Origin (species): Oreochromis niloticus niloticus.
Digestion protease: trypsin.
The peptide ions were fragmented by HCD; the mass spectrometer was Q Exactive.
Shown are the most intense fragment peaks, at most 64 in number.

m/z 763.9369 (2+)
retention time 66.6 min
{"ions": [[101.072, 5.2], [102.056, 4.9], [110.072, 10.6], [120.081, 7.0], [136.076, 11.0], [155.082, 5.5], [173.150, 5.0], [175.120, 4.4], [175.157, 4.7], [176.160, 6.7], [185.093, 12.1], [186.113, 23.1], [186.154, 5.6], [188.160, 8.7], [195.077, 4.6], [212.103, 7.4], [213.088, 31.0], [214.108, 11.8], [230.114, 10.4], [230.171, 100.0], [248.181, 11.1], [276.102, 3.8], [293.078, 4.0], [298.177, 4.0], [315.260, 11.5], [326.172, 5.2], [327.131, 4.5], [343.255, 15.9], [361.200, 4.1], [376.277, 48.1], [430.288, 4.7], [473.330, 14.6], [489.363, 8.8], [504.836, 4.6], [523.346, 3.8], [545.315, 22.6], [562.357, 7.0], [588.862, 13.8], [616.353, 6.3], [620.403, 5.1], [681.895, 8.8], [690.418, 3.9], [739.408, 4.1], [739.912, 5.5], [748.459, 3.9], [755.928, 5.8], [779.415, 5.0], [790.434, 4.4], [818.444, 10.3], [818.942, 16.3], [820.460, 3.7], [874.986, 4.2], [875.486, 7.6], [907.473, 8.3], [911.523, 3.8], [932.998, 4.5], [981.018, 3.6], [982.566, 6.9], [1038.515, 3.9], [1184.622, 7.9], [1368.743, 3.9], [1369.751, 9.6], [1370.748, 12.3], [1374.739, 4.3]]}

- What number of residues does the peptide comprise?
  Peptide length = 9 residues.

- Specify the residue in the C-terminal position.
  Lysine, symbol K.

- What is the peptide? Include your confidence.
  (+229.16)-ISDAYQMLK(+229.16)
P(correct): 99%
Runners-up: none

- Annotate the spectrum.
  230.171 = cleaved tag, 376.277 = y1, 545.315 = b3, 343.255 = b1, 315.260 = a1, 136.076 = immonium Y, 489.363 = y2, 907.473 = b6, 1184.622 = y8, 982.566 = y6, 616.353 = b4, 101.072 = immonium Q, 620.403 = y3, 779.415 = b5, 430.288 = b2, 1038.515 = b7, 748.459 = y4, 911.523 = y5